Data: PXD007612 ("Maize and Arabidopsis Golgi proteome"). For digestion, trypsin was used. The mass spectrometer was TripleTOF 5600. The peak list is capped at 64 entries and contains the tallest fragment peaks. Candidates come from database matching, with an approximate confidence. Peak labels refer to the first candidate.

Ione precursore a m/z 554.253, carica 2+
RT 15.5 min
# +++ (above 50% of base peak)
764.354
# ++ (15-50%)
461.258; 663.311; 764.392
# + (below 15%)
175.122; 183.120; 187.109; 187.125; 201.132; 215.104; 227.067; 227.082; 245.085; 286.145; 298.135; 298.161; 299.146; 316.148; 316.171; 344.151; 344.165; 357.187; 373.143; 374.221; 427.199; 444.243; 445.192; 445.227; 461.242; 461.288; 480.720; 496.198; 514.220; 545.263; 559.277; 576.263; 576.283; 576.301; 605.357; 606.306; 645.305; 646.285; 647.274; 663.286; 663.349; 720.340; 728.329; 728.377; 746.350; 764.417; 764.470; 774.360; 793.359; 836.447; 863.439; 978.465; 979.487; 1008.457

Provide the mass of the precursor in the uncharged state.
The neutral mass is 1106.491 Da, from (m/z − 1.00728) × 2.

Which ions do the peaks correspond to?
* 175.122 = y1
* 187.109 = internal DV-28
* 215.104 = internal DV
* 227.067 = b2-18
* 245.085 = b2
* 286.145 = y2-17
* 316.148 = a3
* 344.151 = b3
* 357.187 = y3-17
* 374.221 = y3
* 427.199 = b4-18
* 444.243 = y4-17
* 445.192 = b4
* 461.242 = y4
* 480.720 = y9-18^2+
* 514.220 = b5-18
* 545.263 = prec-18^2+
* 559.277 = y5-17
* 576.283 = y5
* 645.305 = y6-18
* 646.285 = y6-17
* 647.274 = b6
* 663.311 = y6
* 746.350 = y7-18
* 764.354 = y7
* 863.439 = y8
* 978.465 = y9

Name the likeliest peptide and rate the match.
[Acetyl]-SDVTSDSAQR
Reliability: secure

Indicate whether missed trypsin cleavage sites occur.
The peptide contains none.

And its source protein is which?
Erlin-2 (ERLIN2_0, A0A8J8YS08, Zea mays), residues 2 to 11; the same sequence is also encoded elsewhere (other genes: 1).

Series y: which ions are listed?
y1, y3, y4, y5, y6, y7, y8 and y9.

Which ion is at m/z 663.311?
You are looking at y6 at m/z 663.311, which corresponds to the last 6 residues (SDSAQR), charge 1+.